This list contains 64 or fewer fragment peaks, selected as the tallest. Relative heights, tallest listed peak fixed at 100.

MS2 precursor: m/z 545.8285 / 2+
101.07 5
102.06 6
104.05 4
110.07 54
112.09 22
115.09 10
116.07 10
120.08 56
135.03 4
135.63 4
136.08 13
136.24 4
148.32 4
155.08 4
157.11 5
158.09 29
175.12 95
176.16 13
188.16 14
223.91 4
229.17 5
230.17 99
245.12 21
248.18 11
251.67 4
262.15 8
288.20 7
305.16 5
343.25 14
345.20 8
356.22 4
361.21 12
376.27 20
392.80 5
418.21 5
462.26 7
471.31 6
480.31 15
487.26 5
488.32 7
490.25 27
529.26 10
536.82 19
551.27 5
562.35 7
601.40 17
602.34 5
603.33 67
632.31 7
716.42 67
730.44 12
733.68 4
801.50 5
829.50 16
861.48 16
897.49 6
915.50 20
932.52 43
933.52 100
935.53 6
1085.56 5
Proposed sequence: [TMT6plex]-MELLISR
Probability: 0.99
Not ruled out: none
Calculated mass: 1089.6419 Da
Mass error: +0.5 ppm
Backbone bonds with an ion: 6 of 6
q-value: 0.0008
Measured neutral mass: 1089.642 Da
Residues the ladder does not order: none
Assigned peaks: y1 175.12, y2 262.15, y4 488.32, y5 601.40, y6 730.44, b1 361.21, b2 490.25, b3 603.33, b4 716.42, b5 829.50, y1-H2O 157.11, y1-NH3 158.09, y2-NH3 245.12, a2 462.26, a5 801.50, precursor-H2O^2+ 536.82, int ELL 356.22, imm(E) 102.06, imm(M) 104.05, imm(R-NH3) 112.09, tag ion 230.17

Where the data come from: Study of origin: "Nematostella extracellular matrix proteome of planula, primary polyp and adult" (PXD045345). The analysed material came from Nematostella vectensis. Conditions of this sample: material: decellularized mesoglea (extracellular matrix). Protease used: trypsin. The measurements were made on Q Exactive.